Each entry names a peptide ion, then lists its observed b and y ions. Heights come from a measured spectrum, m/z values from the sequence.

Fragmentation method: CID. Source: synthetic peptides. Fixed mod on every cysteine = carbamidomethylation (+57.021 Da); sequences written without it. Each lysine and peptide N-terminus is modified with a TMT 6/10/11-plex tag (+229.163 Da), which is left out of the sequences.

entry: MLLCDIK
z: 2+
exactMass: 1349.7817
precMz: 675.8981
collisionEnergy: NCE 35
mz: [862.44,489.36,764.42,877.50,990.59,474.29,587.38,361.21,376.28,975.52,604.39,747.41]
intensity: [10000,9600,3201,3101,3000,2800,2500,2300,1700,1300,1000,1000]
label: ["b5","y2","y4","y5","y6","b2","b3","b1","y1","b6","y3","b4"]

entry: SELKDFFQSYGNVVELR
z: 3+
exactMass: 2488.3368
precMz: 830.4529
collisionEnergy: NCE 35
mz: [516.31,1101.58,727.41,937.99,1036.54,987.52,663.38,770.92,1458.74,1158.12,589.84,288.20,786.45,1022.56,949.51,1164.60,880.97,852.46,446.24,1087.08,1311.67,458.80,787.39,1031.61,729.43,966.01,559.33,615.38,1325.75,317.20,417.25,916.59,1178.68,1453.81,1573.76]
intensity: [10000,6699,5298,3899,3701,3501,3101,2600,2500,2200,2100,2000,1899,1801,1300,1300,1200,1000,900,900,900,800,800,700,600,500,400,400,300,200,200,200,200,200,200]
label: ["y4","b15++","b8++","b12++","y9","b13++","b7++","b9++","y12","b16++","b6++","y2","y7","y15++","y8","y10","b11++","b10++","b2","y16++","y11","b4++","y13++","b5","y6","y14++","b3","y5","b7","b1","y3","b4","b6","b8","y13"]

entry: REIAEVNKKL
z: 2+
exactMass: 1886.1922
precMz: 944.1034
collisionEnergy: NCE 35
mz: [878.56,927.55,1059.73,828.48,699.44,846.62,1372.89,960.66,1501.94,386.27,699.93,686.95,1259.81,489.36,515.31,1041.59,628.40,1188.77,1398.85,751.47,530.37,594.89,630.41]
intensity: [10000,5415,4722,4028,2500,2084,1666,1528,1528,1389,1389,1250,1250,1111,972,972,833,833,555,278,139,139,139]
label: ["b9++","b6","y5","b5","b4","y3","y8","y4","y9","b1","b8++","y8++","y7","y2","b2","b7","b3","y6","b8","y9++","y5++","y6++","y7++"]

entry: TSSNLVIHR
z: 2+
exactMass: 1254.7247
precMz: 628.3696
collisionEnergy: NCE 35
mz: [619.32,944.56,831.48,1081.62,732.41,925.52,541.31,331.22,838.49,425.26,524.33,312.18,751.46,418.25,505.28,637.41,463.26]
intensity: [10000,7754,6743,3953,3179,2869,1705,1163,1008,930,930,853,775,620,543,465,78]
label: ["b4","b7","b6","b8","b5","y8","b8++","b1","y7","y3","y4","y2","y6","b2","b3","y5","y8++"]

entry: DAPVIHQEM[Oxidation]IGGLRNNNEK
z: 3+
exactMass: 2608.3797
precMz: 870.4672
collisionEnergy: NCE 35
mz: [345.20,1097.58,1133.10,376.28,725.44,942.98]
intensity: [10000,10000,10000,5000,5000,5000]
label: ["b1","y17++","y18++","y1","b5","y14++"]

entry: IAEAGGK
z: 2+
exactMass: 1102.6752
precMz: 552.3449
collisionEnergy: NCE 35
mz: [543.33,761.44,490.32,561.36,343.25,376.28,690.40,433.30,614.37,671.39,414.29,728.41,345.70]
intensity: [10000,3704,2296,2222,1852,1741,1074,1037,1037,1037,1000,667,74]
label: ["b3","y6","y3","y4","b1","y1","y5","y2","b4","b5","b2","b6","y5++"]

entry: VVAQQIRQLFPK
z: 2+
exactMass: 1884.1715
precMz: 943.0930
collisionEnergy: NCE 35
mz: [473.33,1412.86,1265.79,755.46,620.40,706.93,376.28,1457.88,1556.95,1017.64,329.24,428.31,868.55,1024.65,499.34,633.40,778.98,627.40,1130.72,1386.84,733.48,1258.78,1152.71,861.54,576.86,512.83,729.44,693.92,1509.91]
intensity: [10000,10000,2700,2500,2100,1899,1801,1700,1700,1400,1200,1200,1200,1100,1000,1000,1000,900,900,900,800,800,700,600,500,300,300,200,200]
label: ["y2","b10","b9","b5","y3","b10++","y1","y10","y11","y6","b1","b2","b6","b7","b3","b9++","y11++","b4","y7","y9","y4","y8","b8","y5","b8++","b7++","y10++","y9++","b11"]